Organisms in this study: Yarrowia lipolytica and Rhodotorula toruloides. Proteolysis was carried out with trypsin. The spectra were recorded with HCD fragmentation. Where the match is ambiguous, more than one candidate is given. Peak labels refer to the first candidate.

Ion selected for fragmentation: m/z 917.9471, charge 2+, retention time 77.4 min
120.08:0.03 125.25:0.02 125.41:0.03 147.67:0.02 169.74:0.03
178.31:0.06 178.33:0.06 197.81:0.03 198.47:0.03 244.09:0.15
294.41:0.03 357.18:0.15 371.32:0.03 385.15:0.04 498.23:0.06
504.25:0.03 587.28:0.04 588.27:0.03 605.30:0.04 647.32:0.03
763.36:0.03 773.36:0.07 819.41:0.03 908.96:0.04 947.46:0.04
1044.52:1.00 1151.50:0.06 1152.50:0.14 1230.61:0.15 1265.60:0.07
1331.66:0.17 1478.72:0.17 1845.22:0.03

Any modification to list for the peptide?
The answer is no.

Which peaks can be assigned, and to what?
120.08 F immonium; 244.09 b2+; 357.18 b3+; 504.25 b4+; 587.28 b5-H2O+; 588.27 b5-NH3+; 605.30 b5+; 647.32 y5+; 773.36 b6-H2O+; 819.41 y7+; 947.46 y9+; 1044.52 y10+; 1230.61 y11+; 1331.66 y12+; 1478.72 y13+

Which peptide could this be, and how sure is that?
NEIFTWPGATAGQTWR, probability 99%

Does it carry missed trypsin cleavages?
There are none.